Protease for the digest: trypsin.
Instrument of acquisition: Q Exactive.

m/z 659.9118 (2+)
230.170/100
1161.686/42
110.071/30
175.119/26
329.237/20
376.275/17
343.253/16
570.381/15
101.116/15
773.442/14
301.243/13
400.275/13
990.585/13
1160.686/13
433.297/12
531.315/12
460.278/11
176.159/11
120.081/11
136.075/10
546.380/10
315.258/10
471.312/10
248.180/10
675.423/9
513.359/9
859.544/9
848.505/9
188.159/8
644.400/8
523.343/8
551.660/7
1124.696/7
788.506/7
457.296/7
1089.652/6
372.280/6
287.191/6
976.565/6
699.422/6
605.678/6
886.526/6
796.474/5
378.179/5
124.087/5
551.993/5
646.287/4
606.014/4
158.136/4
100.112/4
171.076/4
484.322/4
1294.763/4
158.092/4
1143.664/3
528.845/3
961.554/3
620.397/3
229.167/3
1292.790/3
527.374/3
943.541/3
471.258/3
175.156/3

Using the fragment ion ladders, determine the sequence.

Converting the precursor at m/z 659.9118 (2+) to neutral mass gives 1317.809 Da.

Reading the y ions from the C-terminus, with water plus a proton (19.018) as the start:
y1 376.275: +357.257 = K(+229.16)
y2 433.297: +57.022 = G
y3 546.380: +113.083 = L/I
y4 675.423: +129.043 = E
y5 788.506: +113.083 = L/I
y6 859.544: +71.038 = A
y7 990.585: +131.041 = M
The last y ion falls 328.23 short of MH+, which corresponds to V with the terminal +229.16

From a start of one proton (1.007), the b ions read from the N-terminal end:
b1 329.237: +328.230 = V with the terminal +229.16
b2 460.278: +131.041 = M
b3 531.315: +71.037 = A
b4 644.400: +113.085 = L/I
b5 773.442: +129.042 = E
b6 886.526: +113.084 = L/I
b7 943.541: +57.015 = G
What is left from the last b ion to MH+ less water: 357.26 = K(+229.16)

Match = (tmt)-VMALELGK(tmt), mass (calc.) = 1317.810 Da. Caveat: nothing in these steps tells L from I.

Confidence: 0.99
Fragment annotation: 230.170 (tag ion); 301.243 (a1); 329.237 (b1); 376.275 (y1); 433.297 (y2); 460.278 (b2); 531.315 (b3); 546.380 (y3); 644.400 (b4); 675.423 (y4); 773.442 (b5); 788.506 (y5); 859.544 (y6); 886.526 (b6); 943.541 (b7); 990.585 (y7)